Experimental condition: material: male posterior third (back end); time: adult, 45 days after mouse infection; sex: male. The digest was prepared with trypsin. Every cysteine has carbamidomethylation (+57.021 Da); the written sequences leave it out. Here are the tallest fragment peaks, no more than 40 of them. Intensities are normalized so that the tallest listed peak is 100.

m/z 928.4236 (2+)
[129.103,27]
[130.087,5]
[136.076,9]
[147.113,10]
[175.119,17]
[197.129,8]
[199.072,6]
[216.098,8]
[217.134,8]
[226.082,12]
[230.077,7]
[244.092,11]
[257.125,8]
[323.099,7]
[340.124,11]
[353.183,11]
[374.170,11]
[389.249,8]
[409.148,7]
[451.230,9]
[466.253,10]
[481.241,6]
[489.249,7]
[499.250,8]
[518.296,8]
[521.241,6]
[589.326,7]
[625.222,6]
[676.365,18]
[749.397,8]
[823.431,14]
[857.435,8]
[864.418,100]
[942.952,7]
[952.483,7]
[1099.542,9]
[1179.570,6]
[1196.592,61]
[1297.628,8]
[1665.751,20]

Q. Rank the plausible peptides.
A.
* ENNSNTPFEFSAENKK [0.99]

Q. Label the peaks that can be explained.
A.
1196.592 y10
129.103 y1-H2O
676.365 y6
823.431 y7
226.082 b2-H2O
340.124 b3-H2O
244.092 b2
374.170 internal PFE
147.113 y1
1099.542 y9
389.249 y3
518.296 y4
1297.628 y11
216.098 a2
589.326 y5
952.483 y8
521.241 internal PFEF
1179.570 y10-NH3
130.087 y1-NH3